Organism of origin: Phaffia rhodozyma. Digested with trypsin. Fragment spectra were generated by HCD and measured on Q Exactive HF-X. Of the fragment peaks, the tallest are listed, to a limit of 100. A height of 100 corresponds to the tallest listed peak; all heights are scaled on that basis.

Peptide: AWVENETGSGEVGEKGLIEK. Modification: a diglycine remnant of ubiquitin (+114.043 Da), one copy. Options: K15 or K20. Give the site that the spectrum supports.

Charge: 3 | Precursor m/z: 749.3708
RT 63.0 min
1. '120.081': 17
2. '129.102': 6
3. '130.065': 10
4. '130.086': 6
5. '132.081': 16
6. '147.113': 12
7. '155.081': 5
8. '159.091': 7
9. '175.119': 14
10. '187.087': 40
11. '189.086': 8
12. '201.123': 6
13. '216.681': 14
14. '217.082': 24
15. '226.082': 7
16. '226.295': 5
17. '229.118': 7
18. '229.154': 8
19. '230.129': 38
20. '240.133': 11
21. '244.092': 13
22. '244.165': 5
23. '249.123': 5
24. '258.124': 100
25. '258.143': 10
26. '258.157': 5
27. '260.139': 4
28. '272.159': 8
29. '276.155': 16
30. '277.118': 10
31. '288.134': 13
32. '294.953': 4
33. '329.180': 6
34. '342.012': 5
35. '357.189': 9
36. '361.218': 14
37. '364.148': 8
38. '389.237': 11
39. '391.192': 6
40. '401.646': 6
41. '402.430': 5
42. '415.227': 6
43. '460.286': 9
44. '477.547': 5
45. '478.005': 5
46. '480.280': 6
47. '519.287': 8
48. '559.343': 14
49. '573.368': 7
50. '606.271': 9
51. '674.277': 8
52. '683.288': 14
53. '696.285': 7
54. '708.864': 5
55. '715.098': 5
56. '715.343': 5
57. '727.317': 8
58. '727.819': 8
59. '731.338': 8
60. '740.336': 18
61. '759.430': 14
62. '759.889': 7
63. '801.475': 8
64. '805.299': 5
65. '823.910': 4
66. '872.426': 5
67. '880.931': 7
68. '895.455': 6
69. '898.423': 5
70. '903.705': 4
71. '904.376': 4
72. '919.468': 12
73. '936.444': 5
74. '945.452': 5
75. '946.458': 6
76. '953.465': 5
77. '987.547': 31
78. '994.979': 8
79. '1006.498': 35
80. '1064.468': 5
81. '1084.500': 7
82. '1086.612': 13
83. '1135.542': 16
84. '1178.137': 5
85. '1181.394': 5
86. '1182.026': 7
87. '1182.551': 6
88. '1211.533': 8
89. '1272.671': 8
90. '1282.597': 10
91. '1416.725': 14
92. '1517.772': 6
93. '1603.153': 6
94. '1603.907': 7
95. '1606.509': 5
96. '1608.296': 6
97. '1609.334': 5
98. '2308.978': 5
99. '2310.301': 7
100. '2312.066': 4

AWVENETGSGEVGEK(gg)GLIEK, with K15 as the site. Localization to K15 is in line with y(1) at 147.113, y(2) at 276.155 and y(5) at 559.343; localization to K20 is not.

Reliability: almost certain, 99%
Peak assignments: y(1)-H2O 129.102, y(2)-NH3(2+) 130.065, y(1)-NH3 130.086, y(1) 147.113, W immonium 159.091, a(2) 230.129, b(2) 258.124, y(2)-H2O 258.143, y(2) 276.155, b(3) 357.189, y(3) 389.237, y(5) 559.343, y(13)(2+) 708.864, y(6) 801.475, y(15)(2+) 823.910, y(16)-NH3(2+) 872.426, y(16)(2+) 880.931, y(17)-H2O(2+) 936.444, y(17)(2+) 945.452, y(8) 987.547, y(18)(2+) 994.979, y(9) 1086.612, y(11) 1272.671, y(13) 1416.725, y(14) 1517.772